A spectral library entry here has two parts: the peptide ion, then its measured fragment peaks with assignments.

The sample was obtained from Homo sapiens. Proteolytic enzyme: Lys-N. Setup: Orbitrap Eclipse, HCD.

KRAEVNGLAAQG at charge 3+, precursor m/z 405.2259
420.755: 100 | 187.071: 75 y2-NH3 | 755.416: 50 b7 | 826.451: 50 | 434.751: 47 b8^2
470.271: 38 b9^2 | 413.729: 35 | 447.760: 34 | 378.211: 33 b7^2 | 456.272: 33
412.242: 28 | 426.240: 26 b8-NH3^2 | 868.494: 23 b8 | 369.698: 23 b7-NH3^2 | 461.760: 19 b9-NH3^2
186.088: 17 y2-H2O | 939.539: 16 b9 | 327.946: 14 | 266.945: 13 | 505.792: 12 b10^2
897.496: 12 | 769.431: 12 | 425.749: 12 b8-H2O^2 | 143.118: 11 | 840.498: 11
461.268: 11 b9-H2O^2 | 655.390: 11 | 172.071: 11 internal NG | 584.349: 11 b5 | 385.221: 11
869.509: 10 | 698.398: 10 b6 | 485.279: 10 b4 | 143.082: 9 internal AA | 258.107: 9 y3-NH3
556.321: 9 | 285.155: 9 internal NGL | 326.947: 9 | 727.420: 8 a7 | 543.318: 8
345.861: 8 | 129.066: 8 | 267.943: 8 | 229.014: 8 | 391.220: 7
233.959: 7 | 403.237: 7 | 229.043: 7 | 204.098: 7 y2 | 752.401: 7
271.141: 6 internal VNG | 534.802: 6 | 200.103: 6 internal AQ | 433.766: 6 | 141.065: 6
349.701: 6 b6^2 | 355.702: 5 | 129.102: 5 | 851.463: 5 b8-NH3 | 798.456: 5
627.357: 5 | 781.437: 5 | 447.274: 5 | 369.209: 5 b7-H2O^2
Confidence: 0.99

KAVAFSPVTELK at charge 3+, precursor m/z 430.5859
686.404: 100 y6 | 120.080: 92 imm(F) | 490.283: 81 y4 | 517.309: 78 b5 | 360.028: 69
260.198: 64 y2 | 370.243: 62 b4 | 589.356: 60 y5 | 343.707: 60 y6^2 | 604.343: 52 b6
129.102: 46 y1-H2O | 229.041: 43 | 361.025: 39 | 169.133: 39 internal PV-CO | 231.097: 37 internal TE
344.652: 36 | 427.220: 35 internal PVTE | 197.127: 34 internal PV | 359.027: 30 | 147.113: 28 y1
586.333: 27 b6-H2O | 279.103: 24 | 342.019: 24 | 389.239: 20 y3 | 557.188: 19
371.230: 18 y3-H2O | 438.610: 15 | 325.136: 15 | 226.597: 15 | 149.044: 15
1214.148: 14 | 418.241: 14 | 319.684: 14 | 298.173: 13 internal PVT | 186.147: 12
735.429: 12 | 162.658: 12
Confidence: 0.99